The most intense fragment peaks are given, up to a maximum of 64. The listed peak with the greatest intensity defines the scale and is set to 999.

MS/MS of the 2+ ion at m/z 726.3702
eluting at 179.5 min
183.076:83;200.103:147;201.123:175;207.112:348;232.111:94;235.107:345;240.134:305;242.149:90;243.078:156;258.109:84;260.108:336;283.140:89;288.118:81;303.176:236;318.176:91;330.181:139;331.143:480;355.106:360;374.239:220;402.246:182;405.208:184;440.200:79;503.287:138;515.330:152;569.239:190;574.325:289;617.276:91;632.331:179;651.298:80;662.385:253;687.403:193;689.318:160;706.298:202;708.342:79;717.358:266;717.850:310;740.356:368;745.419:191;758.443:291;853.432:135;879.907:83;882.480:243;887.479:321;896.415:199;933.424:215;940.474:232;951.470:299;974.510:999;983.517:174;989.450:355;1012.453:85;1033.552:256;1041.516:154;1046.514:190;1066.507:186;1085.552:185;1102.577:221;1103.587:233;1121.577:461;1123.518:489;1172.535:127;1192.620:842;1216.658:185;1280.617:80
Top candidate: VC(cam)AFSEALAEGAVK [99%]
Chemical formula: C63H102N16O21S; Calculated mass: 1450.7126 Da; Cleavages seen: 9 of 13; Source protein: Pyrroline-5-carboxylate reductase 3 (PYCR3, Q53H96); Residues: 184-197; Taxon: Homo sapiens; Observed mass: 1450.726 Da; Stretches of unproven order: V1-C2, G11-K14
Peak identities: 374.239 [y4]; 503.287 [y5]; 574.325 [y6]; 687.403 [y7]; 758.443 [y8]; 887.479 [y9]; 974.510 [y10]; 1121.577 [y11]; 1192.620 [y12]; 260.108 [b2]; 331.143 [b3]; 1103.587 [y11-18]; 232.111 [a2]; 717.358 [parent-18^2]; 717.850 [parent-17^2]; 258.109 [internal-AEG]; 288.118 [internal-SEA]

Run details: The sample derives from Homo sapiens. Which fragmentation method? HCD.